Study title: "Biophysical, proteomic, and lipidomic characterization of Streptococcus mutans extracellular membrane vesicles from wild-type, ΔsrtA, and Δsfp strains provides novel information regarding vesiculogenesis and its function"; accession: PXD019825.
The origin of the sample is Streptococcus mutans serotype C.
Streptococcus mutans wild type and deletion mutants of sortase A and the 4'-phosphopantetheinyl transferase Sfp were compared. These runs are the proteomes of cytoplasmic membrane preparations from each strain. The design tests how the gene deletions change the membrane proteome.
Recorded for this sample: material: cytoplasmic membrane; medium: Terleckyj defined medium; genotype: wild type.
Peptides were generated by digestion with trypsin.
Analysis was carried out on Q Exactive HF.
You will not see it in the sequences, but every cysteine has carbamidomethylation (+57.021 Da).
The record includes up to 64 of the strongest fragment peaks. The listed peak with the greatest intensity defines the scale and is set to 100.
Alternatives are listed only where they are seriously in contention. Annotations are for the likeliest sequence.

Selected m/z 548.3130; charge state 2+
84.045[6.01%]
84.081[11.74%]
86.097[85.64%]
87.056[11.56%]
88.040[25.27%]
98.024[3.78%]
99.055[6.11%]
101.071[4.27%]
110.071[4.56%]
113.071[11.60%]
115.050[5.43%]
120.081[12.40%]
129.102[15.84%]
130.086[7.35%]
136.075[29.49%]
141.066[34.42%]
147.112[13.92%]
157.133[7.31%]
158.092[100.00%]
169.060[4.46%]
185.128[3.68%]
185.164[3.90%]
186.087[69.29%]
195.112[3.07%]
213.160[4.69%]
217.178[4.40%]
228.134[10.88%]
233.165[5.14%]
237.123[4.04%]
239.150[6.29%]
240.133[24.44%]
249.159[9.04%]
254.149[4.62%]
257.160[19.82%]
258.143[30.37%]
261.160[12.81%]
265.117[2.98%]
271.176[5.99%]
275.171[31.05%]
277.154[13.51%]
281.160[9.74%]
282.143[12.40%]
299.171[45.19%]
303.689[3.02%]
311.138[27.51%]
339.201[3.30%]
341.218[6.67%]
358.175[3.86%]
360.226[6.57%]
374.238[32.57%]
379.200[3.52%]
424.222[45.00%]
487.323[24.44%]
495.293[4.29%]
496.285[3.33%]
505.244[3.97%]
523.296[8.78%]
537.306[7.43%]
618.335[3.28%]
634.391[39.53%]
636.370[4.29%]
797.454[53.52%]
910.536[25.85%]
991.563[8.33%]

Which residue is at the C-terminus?
K, that is, lysine.

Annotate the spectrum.
84.045 = imm. Q-NH3, 84.081 = imm. K-NH3, 86.097 = imm. L/I, 87.056 = a1, 101.071 = imm. Q, 120.081 = imm. F, 129.102 = y1-H2O, 130.086 = y1-NH3, 136.075 = imm. Y, 147.112 = y1, 157.133 = int(AL-CO), 158.092 = a2, 169.060 = b2-NH3, 185.128 = int(AL), 185.164 = int(LV-CO), 186.087 = b2, 213.160 = int(LV), 228.134 = int(VQ), 233.165 = int(FL-CO), 249.159 = int(LY-CO), 257.160 = y2-H2O, 258.143 = y2-NH3, 261.160 = int(FL), 271.176 = a3, 275.171 = y2, 277.154 = int(LY), 281.160 = b3-H2O, 282.143 = b3-NH3, 299.171 = b3, 311.138 = int(YF), 341.218 = int(LVQ), 360.226 = int(FLV), 374.238 = y3, 424.222 = int(LYF), 487.323 = y4, 537.306 = int(LYFL), 634.391 = y5, 797.454 = y6, 910.536 = y7

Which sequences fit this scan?
NALYFLVQK
Posterior probability: 99%

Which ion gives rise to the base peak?
The peak at m/z 158.092 is assigned to a2, which represents the first 2 residues (NA), charge 1+, minus CO.

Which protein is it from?
Glycosyltransferase family 2 protein (IGS65_001475, A0AAX1K335), residues 151 to 159.